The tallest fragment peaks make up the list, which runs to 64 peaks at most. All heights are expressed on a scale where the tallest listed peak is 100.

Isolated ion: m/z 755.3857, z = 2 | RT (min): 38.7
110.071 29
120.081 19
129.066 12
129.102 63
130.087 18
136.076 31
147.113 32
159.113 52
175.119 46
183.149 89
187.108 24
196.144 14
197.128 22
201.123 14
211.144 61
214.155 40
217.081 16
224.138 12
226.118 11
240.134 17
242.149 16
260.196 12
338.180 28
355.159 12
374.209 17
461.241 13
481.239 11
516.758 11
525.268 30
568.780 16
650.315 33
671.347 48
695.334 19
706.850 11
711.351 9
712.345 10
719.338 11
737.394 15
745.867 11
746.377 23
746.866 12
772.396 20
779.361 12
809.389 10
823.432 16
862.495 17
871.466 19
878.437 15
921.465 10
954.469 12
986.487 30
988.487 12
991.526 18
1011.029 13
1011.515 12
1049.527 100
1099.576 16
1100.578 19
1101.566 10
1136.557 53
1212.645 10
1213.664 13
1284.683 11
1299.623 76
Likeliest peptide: PIYSPEKVEEYR [99%]
PTMs: none; Molecular formula: C69H104N16O22; Monoisotopic mass: 1508.7511 Da; Precursor error: +3.8 ppm; Backbone bonds with an ion: 8 of 11; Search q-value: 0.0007; Neutral mass: 1508.757 Da; Cleavage: one end was not made by the enzyme; Residues whose order the peaks leave open: P5-E6, V8-E10
Peak assignments: {"y(8)": 1049.527, "a(2)": 183.149, "y(10)": 1299.623, "b(2)": 211.144, "y(9)": 1136.557, "y(1)": 175.119, "y(10)^2+": 650.315, "Imm-Y": 136.076, "y(8)^2+": 525.268, "y(2)": 338.180, "prec-H2O^2+": 746.377, "y(5)": 695.334, "b(3)": 374.209, "y(9)^2+": 568.780, "y(6)": 823.432, "b(4)": 461.241, "prec-NH3^2+": 746.866, "y(8)-NH3^2+": 516.758, "y(11)^2+": 706.850}

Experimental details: Taxonomy: Homo sapiens. Adenoviral overexpression of Flag-cFeimin in HSkMC, 48 h differentiation, anti-DYKDDDK agarose pull-down, Coomassie SDS-PAGE, gel regions 50-75 kDa and 75-150 kDa excised for in-gel digestion and LC-MS/MS on Orbitrap Fusion. Sample details: strain: HSkMC; material: skeletal muscle cells; genotype: overexpression of Flag-tagged cFeimin; treatment: adenoviral infection; bait Flag-cFeimin; time: 48 h differentiation; extract: anti-Flag (DYKDDDK) agarose pull-down; fraction: gel region 75-150 kDa. The peptides result from digestion with trypsin. MS/MS on Orbitrap Fusion, fragmentation by HCD.